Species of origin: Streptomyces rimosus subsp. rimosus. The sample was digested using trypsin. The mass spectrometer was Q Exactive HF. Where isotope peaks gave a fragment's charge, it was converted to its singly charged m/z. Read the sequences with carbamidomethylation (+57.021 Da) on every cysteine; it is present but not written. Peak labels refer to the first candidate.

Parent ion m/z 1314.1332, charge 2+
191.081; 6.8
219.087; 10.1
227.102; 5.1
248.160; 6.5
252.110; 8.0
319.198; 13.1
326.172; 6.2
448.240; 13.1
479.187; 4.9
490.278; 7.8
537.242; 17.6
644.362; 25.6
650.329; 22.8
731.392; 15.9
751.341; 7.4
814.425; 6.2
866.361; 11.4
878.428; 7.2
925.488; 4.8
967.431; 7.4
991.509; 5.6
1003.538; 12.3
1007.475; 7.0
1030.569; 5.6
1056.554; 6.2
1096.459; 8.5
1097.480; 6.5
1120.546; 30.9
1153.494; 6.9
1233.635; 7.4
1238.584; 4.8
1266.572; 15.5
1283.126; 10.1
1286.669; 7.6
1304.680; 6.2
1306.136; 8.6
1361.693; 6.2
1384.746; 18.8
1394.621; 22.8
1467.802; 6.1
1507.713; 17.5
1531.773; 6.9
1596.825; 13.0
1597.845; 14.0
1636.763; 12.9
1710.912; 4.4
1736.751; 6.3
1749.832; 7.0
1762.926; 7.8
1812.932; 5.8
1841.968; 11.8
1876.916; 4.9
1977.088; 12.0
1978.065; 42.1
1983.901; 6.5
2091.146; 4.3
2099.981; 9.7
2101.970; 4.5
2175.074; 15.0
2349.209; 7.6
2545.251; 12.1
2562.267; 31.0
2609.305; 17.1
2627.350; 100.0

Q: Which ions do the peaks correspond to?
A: 1120.546 -> y10, 644.362 -> y6, 1394.621 -> b12, 1507.713 -> b13, 731.392 -> y7, 1266.572 -> b11, 319.198 -> y3, 448.240 -> y4, 1636.763 -> b14, 866.361 -> b7, 1096.459 -> b9, 751.341 -> b6, 1233.635 -> y11, 967.431 -> b8, 878.428 -> y8, 1007.475 -> y18 2+, 1749.832 -> b15, 1153.494 -> b10, 1983.901 -> b17, 248.160 -> y2, 326.172 -> PVE internal, 1056.554 -> y10-CH4SO, 814.425 -> y8-CH4SO, 1361.693 -> y12, 1467.802 -> y14-CH4SO, 1812.932 -> y17-CH4SO, 991.509 -> y9, 1876.916 -> y17, 479.187 -> PEHD internal

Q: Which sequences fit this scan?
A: [Gln->pyro-Glu]-QYLPEHDTEGLQIEIM[Oxidation]SPVEATK
P(correct): 99%
Alternative assignments: none found